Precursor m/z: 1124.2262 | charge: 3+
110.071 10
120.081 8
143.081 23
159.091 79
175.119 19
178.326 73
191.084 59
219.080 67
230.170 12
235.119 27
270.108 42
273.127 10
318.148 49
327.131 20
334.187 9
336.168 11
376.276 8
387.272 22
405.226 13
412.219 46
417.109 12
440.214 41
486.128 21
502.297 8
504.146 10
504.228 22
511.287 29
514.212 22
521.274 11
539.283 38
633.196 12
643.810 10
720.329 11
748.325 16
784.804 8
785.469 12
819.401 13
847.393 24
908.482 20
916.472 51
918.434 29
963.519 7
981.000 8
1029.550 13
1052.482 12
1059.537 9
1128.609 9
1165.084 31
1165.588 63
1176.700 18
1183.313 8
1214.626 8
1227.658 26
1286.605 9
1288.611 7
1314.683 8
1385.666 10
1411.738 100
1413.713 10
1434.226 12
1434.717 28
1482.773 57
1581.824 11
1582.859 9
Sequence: SMVWPGDGLVPDTAEPHVAPSPTLPSTEDVIR
Probability: 0.99
Modifications: none | Chemical formula: C149H232N38O49S | Monoisotopic mass: 3369.6551 Da | Mass error: +0.5 ppm | Backbone bonds with an ion: 15 of 31 | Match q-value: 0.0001 | Protein: ARF GTPase-activating protein GIT2 (GIT2, Q14161) | Position in protein: 614-645 | Observed mass: 3369.657 Da
Assignments:
110.071 10 imm(H)
120.081 8 ?
143.081 23 ?
159.091 79 imm(W)
175.119 19 y1
178.326 73 ?
191.084 59 a2
219.080 67 b2
230.170 12 ?
235.119 27 internal-PH
270.108 42 internal-PGD
273.127 10 ?
318.148 49 b3
327.131 20 internal-PGDG
334.187 9 internal-PHV
336.168 11 ?
376.276 8 ?
387.272 22 y3
405.226 13 internal-PHVA
412.219 46 ?
417.109 12 ?
440.214 41 internal-PGDGL
486.128 21 ?
502.297 8 y4
504.146 10 ?
504.228 22 b4
511.287 29 ?
514.212 22 internal-PDTAE
521.274 11 ?
539.283 38 internal-PGDGLV
633.196 12 ?
643.810 10 ?
720.329 11 ?
748.325 16 ?
784.804 8 ?
785.469 12 ?
819.401 13 ?
847.393 24 ?
908.482 20 y17++
916.472 51 y8
918.434 29 ?
963.519 7 ?
981.000 8 ?
1029.550 13 y9
1052.482 12 ?
1059.537 9 ?
1128.609 9 ?
1165.084 31 y22++
1165.588 63 y22++ isotope
1176.700 18 ?
1183.313 8 ?
1214.626 8 y23++
1227.658 26 y11
1286.605 9 ?
1288.611 7 ?
1314.683 8 y12
1385.666 10 ?
1411.738 100 y13
1413.713 10 ?
1434.226 12 y28++
1434.717 28 y28++ isotope
1482.773 57 y14
1581.824 11 ?
1582.859 9 ?

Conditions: Sample from Homo sapiens. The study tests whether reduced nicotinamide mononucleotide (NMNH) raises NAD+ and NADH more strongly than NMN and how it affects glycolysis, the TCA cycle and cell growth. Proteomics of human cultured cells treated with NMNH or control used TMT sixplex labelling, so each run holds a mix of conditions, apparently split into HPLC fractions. The sample: material: cultured cells. Protease used: trypsin. Peptides were fragmented with HCD and the spectra were recorded on Orbitrap Fusion Lumos.